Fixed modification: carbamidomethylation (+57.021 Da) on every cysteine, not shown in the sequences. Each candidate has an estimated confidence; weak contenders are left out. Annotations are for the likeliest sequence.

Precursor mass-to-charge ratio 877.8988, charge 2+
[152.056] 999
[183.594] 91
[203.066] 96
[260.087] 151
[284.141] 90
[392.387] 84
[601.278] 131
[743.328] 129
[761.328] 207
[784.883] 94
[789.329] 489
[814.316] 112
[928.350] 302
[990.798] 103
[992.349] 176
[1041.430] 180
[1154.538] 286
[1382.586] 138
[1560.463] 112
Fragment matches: 928.350: y7; 1041.430: y8; 260.087: b3; 601.278: b6; 203.066: b2
Shortlist:
* SDGLDLLLDFCDSER: 90%
Precursor mass error: +0.1 ppm | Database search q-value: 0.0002 | Protein: MI domain-containing protein (CELE_Y52B11A.10, Q9U255) | Residues: 187-201 | Precursor neutral mass: 1753.783 Da

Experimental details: The specimen is from Caenorhabditis elegans. Experimental condition: material: whole worm lysate, RNA bait pulldown; time: gravid adult; medium: NGM plates with E. coli HB101. The digest was prepared with trypsin. Spectra from Q Exactive. These are deconvoluted peaks, so an ion of higher charge, the precursor included, can appear at its 1+ m/z.